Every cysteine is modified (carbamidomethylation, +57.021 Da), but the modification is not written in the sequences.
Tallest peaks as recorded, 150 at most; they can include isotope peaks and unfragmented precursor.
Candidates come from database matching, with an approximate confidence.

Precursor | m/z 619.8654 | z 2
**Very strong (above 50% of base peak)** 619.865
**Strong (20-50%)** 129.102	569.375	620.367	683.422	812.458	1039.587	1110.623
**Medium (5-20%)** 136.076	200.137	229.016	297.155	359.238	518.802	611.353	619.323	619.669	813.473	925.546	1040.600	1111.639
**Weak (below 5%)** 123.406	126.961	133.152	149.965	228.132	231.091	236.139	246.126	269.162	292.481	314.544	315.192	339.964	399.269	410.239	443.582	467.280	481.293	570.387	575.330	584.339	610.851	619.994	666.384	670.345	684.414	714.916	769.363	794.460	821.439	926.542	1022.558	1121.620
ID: KANLENPIRLA
ID confidence: secure, 99%
Runners-up: nothing close
Elemental formula: C54H95N17O16
Calculated monoisotopic mass: 1237.7143 Da
Matched intensity: 68%
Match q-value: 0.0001
Precursor neutral mass: 1237.716 Da
Ions assigned: y3 = 359.238; y5 = 569.375; y6 = 683.422; y7 = 812.458; y8 = 925.546; y9 = 1039.587; y10 = 1110.623; b2 = 200.137; b6 = 670.345; b9²⁺ = 518.802; b10²⁺ = 575.330; y6-NH3 = 666.384; y7-H2O = 794.460; y9-NH3 = 1022.558; b3-NH3 = 297.155; b4-NH3 = 410.239; p-H2O²⁺ = 610.851; p-NH3²⁺ = 611.353; p²⁺ = 619.865; int. NL = 228.132; p²⁺ isotope = 620.367; y8 isotope = 926.542

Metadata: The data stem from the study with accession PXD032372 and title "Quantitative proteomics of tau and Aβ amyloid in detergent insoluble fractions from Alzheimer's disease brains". organism=Homo sapiens. Experimental condition: material: frontal cortex; clinical group: Alzheimer's disease. Protease: Lys-N. These are HCD spectra acquired on Orbitrap Eclipse.